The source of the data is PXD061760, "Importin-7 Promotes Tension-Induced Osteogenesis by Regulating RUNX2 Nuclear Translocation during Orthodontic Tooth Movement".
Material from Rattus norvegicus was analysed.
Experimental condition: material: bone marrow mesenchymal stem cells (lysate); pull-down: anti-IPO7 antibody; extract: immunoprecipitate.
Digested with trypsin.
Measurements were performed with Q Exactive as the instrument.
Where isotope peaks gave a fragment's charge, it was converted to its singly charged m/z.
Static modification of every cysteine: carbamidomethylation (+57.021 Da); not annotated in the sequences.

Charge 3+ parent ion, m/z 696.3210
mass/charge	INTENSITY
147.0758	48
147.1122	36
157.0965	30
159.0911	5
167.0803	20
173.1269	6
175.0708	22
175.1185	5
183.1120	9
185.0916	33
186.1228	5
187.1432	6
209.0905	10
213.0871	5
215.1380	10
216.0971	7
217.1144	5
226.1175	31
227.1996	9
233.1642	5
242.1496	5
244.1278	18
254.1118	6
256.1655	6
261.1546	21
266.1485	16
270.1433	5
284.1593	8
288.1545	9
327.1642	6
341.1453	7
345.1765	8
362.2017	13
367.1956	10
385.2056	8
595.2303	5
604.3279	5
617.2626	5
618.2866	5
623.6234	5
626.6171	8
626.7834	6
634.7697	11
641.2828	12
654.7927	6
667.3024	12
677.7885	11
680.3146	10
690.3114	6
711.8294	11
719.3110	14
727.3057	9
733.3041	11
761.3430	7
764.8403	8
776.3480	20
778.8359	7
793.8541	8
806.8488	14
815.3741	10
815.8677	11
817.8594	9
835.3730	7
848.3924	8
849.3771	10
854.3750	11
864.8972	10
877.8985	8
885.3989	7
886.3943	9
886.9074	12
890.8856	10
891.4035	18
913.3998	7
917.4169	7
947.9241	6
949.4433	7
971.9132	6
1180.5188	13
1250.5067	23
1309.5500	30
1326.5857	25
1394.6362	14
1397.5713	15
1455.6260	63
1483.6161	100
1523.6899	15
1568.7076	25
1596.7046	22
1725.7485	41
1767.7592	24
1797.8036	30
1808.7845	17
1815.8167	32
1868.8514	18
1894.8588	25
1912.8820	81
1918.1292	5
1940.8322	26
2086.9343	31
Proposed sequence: SSPSVTLFPPSSEELETNK plus a calcium ion in place of two protons (+37.947 Da), site not determined
Confidence: good
Observed mass: 2085.941 Da
Peak assignments: a_2 = 147.0758; y_1 = 147.1122; internal SP-CO = 157.0965; internal SP-H2O = 167.0803; b_2 = 175.0708; internal SP = 185.0916; internal TL-CO = 187.1432; internal TL = 215.1380; internal TN = 216.0971; a_3 = 244.1278; b_3-H2O = 254.1118; y_2 = 261.1546; internal PSV-H2O = 266.1485; internal SVT-H2O = 270.1433; internal PSV = 284.1593; internal SVT = 288.1545; b_4-H2O = 341.1453; y_3-NH3 = 345.1765; y_3 = 362.2017; internal PSVT = 385.2056; y_5 = 604.3279; y_11++ = 634.7697; parent-H2O+++ = 690.3114; y_13++ = 764.8403; y_14-NH3++ = 806.8488; y_14++ = 815.3741; y_15++ = 864.8972; y_17-H2O++ = 947.9241; y_11-H2O = 1250.5067; y_12-H2O = 1397.5713; a_14 = 1455.6260; b_14 = 1483.6161; a_15 = 1568.7076; b_15 = 1596.7046; b_16 = 1725.7485; y_16-H2O = 1797.8036; b_17-H2O = 1808.7845; y_16 = 1815.8167; y_17-H2O = 1894.8588; y_17 = 1912.8820; b_18 = 1940.8322; parent = 2086.9343